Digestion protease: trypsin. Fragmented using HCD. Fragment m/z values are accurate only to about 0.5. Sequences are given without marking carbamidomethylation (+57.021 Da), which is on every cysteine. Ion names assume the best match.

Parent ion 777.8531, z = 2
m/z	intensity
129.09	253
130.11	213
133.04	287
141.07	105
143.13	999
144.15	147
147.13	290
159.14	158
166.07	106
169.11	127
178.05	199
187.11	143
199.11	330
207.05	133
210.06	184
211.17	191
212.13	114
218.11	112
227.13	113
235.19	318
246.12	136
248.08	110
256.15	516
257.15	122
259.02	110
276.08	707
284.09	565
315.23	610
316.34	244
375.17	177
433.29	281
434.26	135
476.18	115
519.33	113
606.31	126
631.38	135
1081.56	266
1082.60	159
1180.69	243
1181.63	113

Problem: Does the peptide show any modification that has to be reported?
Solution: Nope.

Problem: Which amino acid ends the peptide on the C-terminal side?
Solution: Lysine, i.e. K.

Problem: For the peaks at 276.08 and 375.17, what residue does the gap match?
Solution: The interval measures 99.09 and matches valine (V), residue mass 99.07.

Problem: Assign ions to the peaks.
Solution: y1-H2O = 129.09, y1 = 147.13, y2 = 246.12, a2 = 248.08, b2-NH3 = 259.02, b2 = 276.08, b3 = 375.17, y4 = 519.33, y5 = 606.31, y11-H2O²⁺ = 631.38, y9 = 1081.56, y9 isotope = 1082.60, y10 = 1180.69, y10 isotope = 1181.63

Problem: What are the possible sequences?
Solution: DCVVSCDLSCIVK
Chance of being right: 99%

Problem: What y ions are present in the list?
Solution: y1, y2, y4, y5, y9 and y10.